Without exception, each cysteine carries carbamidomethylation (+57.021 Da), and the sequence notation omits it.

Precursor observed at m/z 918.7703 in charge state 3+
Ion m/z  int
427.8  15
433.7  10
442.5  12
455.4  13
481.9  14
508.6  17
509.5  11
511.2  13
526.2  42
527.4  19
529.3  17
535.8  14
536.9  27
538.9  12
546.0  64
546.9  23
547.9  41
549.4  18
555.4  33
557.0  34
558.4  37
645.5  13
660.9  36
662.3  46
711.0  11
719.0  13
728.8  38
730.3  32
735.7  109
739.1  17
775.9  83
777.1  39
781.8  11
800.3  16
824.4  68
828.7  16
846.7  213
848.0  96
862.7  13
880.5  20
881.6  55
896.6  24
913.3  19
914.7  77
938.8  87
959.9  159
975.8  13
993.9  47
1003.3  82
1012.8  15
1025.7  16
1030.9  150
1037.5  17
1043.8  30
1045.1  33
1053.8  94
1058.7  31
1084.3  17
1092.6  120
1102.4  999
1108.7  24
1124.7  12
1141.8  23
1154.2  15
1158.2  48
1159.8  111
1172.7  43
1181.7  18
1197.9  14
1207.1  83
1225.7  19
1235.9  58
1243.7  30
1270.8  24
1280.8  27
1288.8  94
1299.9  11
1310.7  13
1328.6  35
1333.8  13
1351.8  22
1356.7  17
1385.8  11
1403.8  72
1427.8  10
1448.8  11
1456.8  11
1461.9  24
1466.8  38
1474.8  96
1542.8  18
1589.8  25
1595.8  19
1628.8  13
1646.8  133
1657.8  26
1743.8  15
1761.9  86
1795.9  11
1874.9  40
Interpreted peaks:
y6: 775.9
y7 +A: 846.7
y8 +L: 959.9
y9 +A: 1030.9
y10 +E: 1159.8
y11 +E: 1288.8
y12 +D: 1403.8
y13 +A: 1474.8
y14 +D: 1589.8
y15 +G: 1646.8
y16 +D: 1761.9
y16(2+): 881.6
y17 +L: 1874.9
y21(2+): 1158.2
y22(2+) +P: 1207.1
y25(2+) +GEG: 1328.6
b11: 1108.7
b13 +GD: 1280.8
b14 +A: 1351.8
b15 +D: 1466.8
y10-H2O: 1141.8
y11-H2O: 1270.8
y20-H2O(2+): 1092.6
Top candidate: VGEGPLPTELDGDADEEALADDIREK
Confidence: almost certain
Modifications: none | Chemical formula: C115H184N30O48 | Matched intensity: 36% | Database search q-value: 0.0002

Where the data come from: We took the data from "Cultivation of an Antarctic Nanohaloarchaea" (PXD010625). Experimental condition: run type: fraction series; organism: Candidatus Nanohaloarchaeum antarcticus with Halorubrum lacusprofundi (enrichment co-culture); material: cells (whole cell protein extract); extract: SDS-PAGE gel slice, in-gel trypsin digest; fraction: gel slice 52-95 kDa. For digestion, trypsin was used. The instrument in this experiment was Orbitrap Fusion Lumos. Fragment masses are of low resolution, good to about 0.5 m/z.